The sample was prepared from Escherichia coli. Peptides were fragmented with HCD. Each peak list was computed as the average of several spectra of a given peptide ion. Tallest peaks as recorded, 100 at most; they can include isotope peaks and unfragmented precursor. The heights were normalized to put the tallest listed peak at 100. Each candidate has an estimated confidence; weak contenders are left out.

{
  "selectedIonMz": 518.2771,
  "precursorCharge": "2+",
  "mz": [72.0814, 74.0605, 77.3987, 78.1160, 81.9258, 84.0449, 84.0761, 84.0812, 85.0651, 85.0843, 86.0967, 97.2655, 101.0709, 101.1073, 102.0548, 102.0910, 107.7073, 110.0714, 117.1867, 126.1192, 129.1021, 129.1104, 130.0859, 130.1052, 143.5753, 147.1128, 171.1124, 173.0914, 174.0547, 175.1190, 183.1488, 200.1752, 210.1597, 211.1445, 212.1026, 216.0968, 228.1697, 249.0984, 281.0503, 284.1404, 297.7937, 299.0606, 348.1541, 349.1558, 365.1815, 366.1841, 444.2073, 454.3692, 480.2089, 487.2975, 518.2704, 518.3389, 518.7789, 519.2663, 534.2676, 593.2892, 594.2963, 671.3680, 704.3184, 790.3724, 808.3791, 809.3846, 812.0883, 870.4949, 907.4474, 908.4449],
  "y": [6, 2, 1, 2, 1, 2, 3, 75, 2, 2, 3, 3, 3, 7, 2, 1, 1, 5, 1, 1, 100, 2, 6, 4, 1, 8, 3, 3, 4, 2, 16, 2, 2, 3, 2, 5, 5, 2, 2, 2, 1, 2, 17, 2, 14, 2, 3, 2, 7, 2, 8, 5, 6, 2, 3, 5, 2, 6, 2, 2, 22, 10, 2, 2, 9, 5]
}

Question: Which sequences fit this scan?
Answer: KVSQLDW(diox)K 0.99

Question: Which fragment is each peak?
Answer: 72.0814 -> immonium V; 84.0449 -> immonium Q-NH3; 84.0812 -> immonium K-NH3; 85.0843 -> immonium K-NH3 iso1; 86.0967 -> immonium L/I; 101.0709 -> immonium Q; 101.1073 -> a1; 129.1021 -> y1-H2O; 130.0859 -> y1-NH3; 130.1052 -> y1-H2O iso1; 147.1128 -> y1; 200.1752 -> a2; 210.1597 -> b2-H2O; 211.1445 -> b2-NH3; 228.1697 -> b2; 348.1541 -> y2-NH3; 349.1558 -> y2-NH3 iso1; 365.1815 -> y2; 366.1841 -> y2 iso1; 444.2073 -> internal SQLD; 480.2089 -> y3; 518.2704 -> p^2; 518.7789 -> p^2 iso1; 593.2892 -> y4; 594.2963 -> y4 iso1; 671.3680 -> b6; 704.3184 -> y5-NH3; 790.3724 -> y6-H2O; 808.3791 -> y6; 809.3846 -> y6 iso1; 907.4474 -> y7; 908.4449 -> y7 iso1

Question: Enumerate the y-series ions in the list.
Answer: y1, y2, y3, y4, y6 and y7.